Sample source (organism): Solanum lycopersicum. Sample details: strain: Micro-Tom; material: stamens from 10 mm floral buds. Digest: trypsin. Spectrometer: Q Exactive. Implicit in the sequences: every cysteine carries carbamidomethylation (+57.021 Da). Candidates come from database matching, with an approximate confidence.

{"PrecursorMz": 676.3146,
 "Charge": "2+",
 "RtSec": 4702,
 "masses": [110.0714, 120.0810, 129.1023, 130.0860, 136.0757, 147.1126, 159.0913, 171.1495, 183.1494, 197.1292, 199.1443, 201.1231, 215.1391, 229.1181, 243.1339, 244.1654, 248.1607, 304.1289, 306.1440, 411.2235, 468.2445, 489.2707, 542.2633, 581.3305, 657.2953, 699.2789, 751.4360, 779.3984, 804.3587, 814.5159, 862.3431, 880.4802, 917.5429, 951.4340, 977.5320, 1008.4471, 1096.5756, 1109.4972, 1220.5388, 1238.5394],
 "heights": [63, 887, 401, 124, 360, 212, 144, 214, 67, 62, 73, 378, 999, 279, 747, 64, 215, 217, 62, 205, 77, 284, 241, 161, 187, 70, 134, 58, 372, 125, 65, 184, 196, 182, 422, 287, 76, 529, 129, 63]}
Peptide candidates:
* IETGFFDMYTK - 0.99
Modifications: none; Elemental formula: C63H90N12O19S; Theoretical neutral mass: 1350.6166 Da; Mass error: -1.4 ppm; Cleavages seen: 10 of 10; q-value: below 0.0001; Protein match: Fungal lipase-type domain-containing protein (LOC101245616, A0A3Q7IYE8); Residues: 234-244; Species: Solanum lycopersicum; Observed mass: 1350.615 Da; Residues whose order the peaks leave open: none
Marked peaks: a2 at 215.1391, imm. F at 120.0810, b2 at 243.1339, y9 at 1109.4972, y1-H2O at 129.1023, y6 at 804.3587, imm. Y at 136.0757, y8 at 1008.4471, y4 at 542.2633, y2 at 248.1607, y1 at 147.1126, y3 at 411.2235, y5 at 657.2953, y7 at 951.4340, y10-H2O at 1220.5388, y1-NH3 at 130.0860, y10 at 1238.5394, internal TGF at 306.1440
Probably co-isolated: EVFPEGILYASK, 2+, precursor 676.86. Ions: b2 at 229.1181, y4 at 468.2445, y5 at 581.3305, y7 at 751.4360, y8 at 880.4802, y9 at 977.5320